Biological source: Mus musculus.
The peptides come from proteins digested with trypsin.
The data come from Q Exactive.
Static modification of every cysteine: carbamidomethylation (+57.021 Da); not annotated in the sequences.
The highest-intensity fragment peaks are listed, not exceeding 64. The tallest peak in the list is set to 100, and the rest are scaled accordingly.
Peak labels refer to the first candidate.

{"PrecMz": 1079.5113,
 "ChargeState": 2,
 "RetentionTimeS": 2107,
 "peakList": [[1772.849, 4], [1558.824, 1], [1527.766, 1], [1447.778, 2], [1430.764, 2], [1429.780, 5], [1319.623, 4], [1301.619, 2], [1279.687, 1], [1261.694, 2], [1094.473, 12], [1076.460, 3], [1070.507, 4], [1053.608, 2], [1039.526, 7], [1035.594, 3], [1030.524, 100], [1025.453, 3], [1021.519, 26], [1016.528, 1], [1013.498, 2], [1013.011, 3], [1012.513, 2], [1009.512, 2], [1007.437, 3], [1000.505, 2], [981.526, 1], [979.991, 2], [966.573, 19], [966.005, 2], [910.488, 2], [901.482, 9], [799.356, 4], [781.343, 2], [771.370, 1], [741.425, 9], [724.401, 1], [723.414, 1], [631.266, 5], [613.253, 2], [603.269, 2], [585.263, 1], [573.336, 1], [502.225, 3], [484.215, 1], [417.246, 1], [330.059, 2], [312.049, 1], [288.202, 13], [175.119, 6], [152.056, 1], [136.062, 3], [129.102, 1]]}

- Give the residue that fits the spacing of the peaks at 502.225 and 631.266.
  Gap: 129.041 | Match: glutamate (E) | Residue mass: 129.043

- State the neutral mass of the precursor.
  Applying (m/z − 1.00728) × 2 yields 2157.008 Da.

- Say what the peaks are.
  175.119 = y1 | 288.202 = y2 | 417.246 = y3 | 573.336 = y5 | 741.425 = y7 | 966.573 = y9 | 1527.766 = y14 | 502.225 = b4 | 631.266 = b5 | 799.356 = b7 | 1025.453 = b9 | 723.414 = y7-H2O | 724.401 = y7-NH3 | 1035.594 = y10-H3PO4 | 1261.694 = y12-H3PO4 | 1429.780 = y14-H3PO4 | 1558.824 = y15-H3PO4 | 901.482 = y17-H3PO4++ | 966.005 = y18-H3PO4++ | 484.215 = b4-H2O | 613.253 = b5-H2O | 781.343 = b7-H2O | 1007.437 = b9-H2O | 1094.473 = b10-H3PO4 | 1319.623 = b12-H3PO4 | 1772.849 = b17-H3PO4 | 603.269 = a5 | 1030.524 = precursor-H3PO4++ | 1070.507 = precursor-H2O++

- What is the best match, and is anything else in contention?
  EESREPAPES[Phospho]PKPAGVEIR (0.99)

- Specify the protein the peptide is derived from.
  Dihydropyrimidinase-like 3 (Dpysl3, E9PWE8), residues 92 to 110.

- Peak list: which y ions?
  y1, y2, y3, y5, y7, y9 and y14.

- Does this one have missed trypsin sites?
  The sequence shows 1: after R4.

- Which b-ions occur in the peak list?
  b4, b5, b7 and b9.